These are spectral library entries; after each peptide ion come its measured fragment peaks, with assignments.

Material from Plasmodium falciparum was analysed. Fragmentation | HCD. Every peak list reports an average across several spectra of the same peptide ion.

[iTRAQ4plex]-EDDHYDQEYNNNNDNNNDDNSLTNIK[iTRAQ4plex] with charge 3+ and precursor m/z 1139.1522
m=110.071 h=0.078 immonium H
m=136.076 h=0.154 immonium Y
m=145.109 h=0.147 intact tag
m=167.045 h=0.068
m=184.072 h=0.057
m=195.040 h=0.080
m=212.067 h=0.101
m=228.183 h=0.051
m=229.094 h=0.126 int(NN)
m=230.078 h=0.069 int(ND)
m=244.093 h=0.065 int(DQ)
m=246.193 h=0.084
m=274.152 h=0.052 b1
m=291.215 h=1.000 y1
m=309.084 h=0.068
m=327.094 h=0.056
m=378.247 h=0.059
m=389.179 h=0.156 b2
m=404.300 h=0.372 y2
m=405.258 h=0.095
m=406.206 h=0.062
m=460.181 h=0.176 b6++
m=486.196 h=0.067 b3-H2O
m=501.317 h=0.066 y3-NH3
m=504.207 h=0.638 b3
m=518.343 h=0.437 y3
m=524.211 h=0.155 b7++
m=588.733 h=0.248 b8++
m=613.271 h=0.139 a4
m=619.391 h=0.644 y4
m=641.267 h=0.453 b4
m=727.287 h=0.057 b10++
m=732.475 h=0.183 y5
m=776.336 h=0.093 a5
m=804.331 h=0.186 b5
m=819.506 h=0.174 y6
m=919.358 h=0.344 b6
m=933.550 h=0.131 y7
m=1047.415 h=0.117 b7
m=1048.576 h=0.072 y8
Confidence: 0.99

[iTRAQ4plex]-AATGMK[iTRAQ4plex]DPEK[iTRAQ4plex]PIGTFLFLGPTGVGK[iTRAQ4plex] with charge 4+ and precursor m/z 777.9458
m=145.108 h=0.067 intact tag
m=291.215 h=0.165 y1
m=348.236 h=0.583 y2
m=447.305 h=0.163 y3
m=481.258 h=0.091
m=482.262 h=1.000 b7++
m=499.299 h=0.073 int(PEK[iTRAQ4plex])
m=504.326 h=0.503 y4
m=576.292 h=0.043 b5
m=584.352 h=0.062
m=587.363 h=0.049 y5-H2O
m=602.362 h=0.042
m=604.673 h=0.089
m=605.376 h=0.284 y5
m=610.677 h=0.080 b14+++
m=615.358 h=0.066
m=645.026 h=0.048
m=650.368 h=0.127
m=653.696 h=0.073
m=659.364 h=0.037
m=659.699 h=0.187 b15+++
m=684.417 h=0.040 y6-H2O
m=697.393 h=0.066 b16+++
m=697.728 h=0.100 b16+++ 13C
m=702.427 h=0.354 y6
m=731.408 h=0.063 b10++
m=741.439 h=0.046 y7-H2O
m=759.448 h=0.456 y7
m=806.427 h=0.044
m=819.415 h=0.055
m=836.477 h=0.045 b12++
m=849.495 h=0.043
m=872.532 h=0.095 y8
m=893.458 h=0.047
m=906.507 h=0.059 b14-H2O++
m=915.513 h=0.040 b14++
m=963.517 h=0.173 b7
m=989.045 h=0.108 b15++
m=1014.574 h=0.047
m=1045.587 h=0.075 b16++
Confidence: 0.99

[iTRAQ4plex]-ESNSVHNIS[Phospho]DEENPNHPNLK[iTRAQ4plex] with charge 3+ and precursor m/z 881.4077
m=110.072 h=0.869 immonium H
m=129.103 h=0.109
m=130.050 h=0.157
m=136.076 h=0.104
m=145.109 h=0.172 intact tag
m=147.077 h=0.204
m=212.104 h=0.134 int(NP)
m=229.094 h=0.146
m=291.216 h=0.381 y1
m=404.300 h=0.137 y2
m=421.184 h=0.207
m=456.720 h=0.154 b7++
m=460.242 h=0.526
m=477.247 h=0.110
m=482.281 h=0.130 y7++
m=491.244 h=0.664
m=518.345 h=0.104 y3
m=540.779 h=0.180
m=544.251 h=0.119 b4-H2O
m=547.289 h=0.400
m=562.261 h=0.151 b4
m=605.299 h=0.298
m=615.398 h=1.000 y4
m=639.811 h=0.227
m=643.320 h=0.199 b5-H2O
m=648.816 h=0.148
m=661.332 h=0.140 b5
m=715.378 h=0.127
m=783.428 h=0.170
m=791.353 h=0.139 b13-H3PO4++
m=798.391 h=0.125 b6
m=815.717 h=0.184
m=816.052 h=0.340
m=841.361 h=0.192
m=843.079 h=0.143
m=844.422 h=0.485
m=848.753 h=0.204 p-H3PO4+++
m=954.445 h=0.131
m=963.554 h=0.165 y7
m=1248.539 h=0.126
Confidence: 0.99

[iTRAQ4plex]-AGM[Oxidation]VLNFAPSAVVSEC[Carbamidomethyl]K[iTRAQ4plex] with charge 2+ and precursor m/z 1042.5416
m=110.071 h=0.150
m=136.076 h=0.171
m=145.109 h=0.327 intact tag
m=188.151 h=0.114 a1
m=216.146 h=0.150 b1
m=228.183 h=0.119
m=238.118 h=0.126 int(APS-H2O)
m=256.129 h=0.139 int(APS)
m=273.168 h=0.150 b2
m=291.215 h=0.769 y1
m=327.202 h=0.134 int(VLN)
m=328.210 h=0.221
m=355.198 h=0.199 int(PSAV)
m=356.205 h=0.805 b3-CH4SO
m=388.267 h=0.115
m=420.203 h=0.840 b3
m=427.278 h=0.273
m=451.245 h=0.906 y2
m=455.273 h=0.567 b4-CH4SO
m=491.277 h=0.358 a4
m=519.272 h=0.614 b4
m=562.277 h=0.142 y3-H2O
m=568.357 h=0.321 b5-CH4SO
m=580.288 h=0.279 y3
m=632.356 h=0.324 b5
m=667.320 h=1.000 y4
m=682.401 h=0.585 b6-CH4SO
m=746.398 h=0.396 b6
m=766.388 h=0.544 y5
m=801.474 h=0.132
m=829.469 h=0.374 b7-CH4SO
m=865.463 h=0.267 y6
m=893.467 h=0.238 b7
m=900.505 h=0.242 b8-CH4SO
m=936.496 h=0.138 y7
m=964.504 h=0.204 b8
m=1120.578 h=0.771 y9
m=1191.616 h=0.265 y10
m=1338.681 h=0.113 y11
m=1452.726 h=0.129 y12
Confidence: 0.99